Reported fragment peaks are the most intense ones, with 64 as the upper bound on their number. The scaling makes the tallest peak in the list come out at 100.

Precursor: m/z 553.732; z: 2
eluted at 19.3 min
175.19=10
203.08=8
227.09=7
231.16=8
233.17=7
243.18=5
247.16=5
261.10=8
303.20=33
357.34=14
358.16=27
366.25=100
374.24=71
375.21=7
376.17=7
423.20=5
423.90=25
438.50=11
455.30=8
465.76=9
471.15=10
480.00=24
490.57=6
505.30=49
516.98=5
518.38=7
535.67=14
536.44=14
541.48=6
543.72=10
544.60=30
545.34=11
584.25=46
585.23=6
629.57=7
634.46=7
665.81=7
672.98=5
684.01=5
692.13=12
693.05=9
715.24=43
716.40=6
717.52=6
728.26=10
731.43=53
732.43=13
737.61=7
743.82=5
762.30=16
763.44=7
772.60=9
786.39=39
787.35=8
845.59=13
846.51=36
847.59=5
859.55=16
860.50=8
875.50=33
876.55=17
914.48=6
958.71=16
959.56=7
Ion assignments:
366.25: y6 2+
374.24: y3
731.43: y6
505.30: y4
584.25: b5-H2O
715.24: b6-H2O
786.39: b7-H2O
846.51: y7
303.20: y2
544.60: precursor-H2O 2+
358.16: b3-H2O
423.90: y7 2+
357.34: y6-H2O 2+ or y3-NH3
732.43: y6 isotope
175.19: y1
261.10: b2
634.46: y5
376.17: b3
233.17: a2
375.21: y3 isotope
914.48: b8-H2O
716.40: b6-H2O isotope
243.18: b2-H2O
847.59: y7 isotope
Candidate: EMDPEMAQR
Confidence in the match: 99%
Elemental formula: C43H71N13O17S2
Theoretical neutral mass: 1105.4532 Da
Backbone bonds with an ion: 7 of 8
Taxon: Bacillus subtilis
Peptide ends: one end was not made by the enzyme
Order not fixed by the main ion series: E1-M2

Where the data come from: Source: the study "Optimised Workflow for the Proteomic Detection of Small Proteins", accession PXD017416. The origin of the sample is Bacillus subtilis subsp. subtilis str. 168. Experimental condition: strain: 168 trp+; material: cells (intracellular proteins); extract: Arg-C digest; method: LTQ Orbitrap Elite, CID. Tandem mass spectra were obtained by CID. Fragment masses are of low resolution, good to about 0.5 m/z.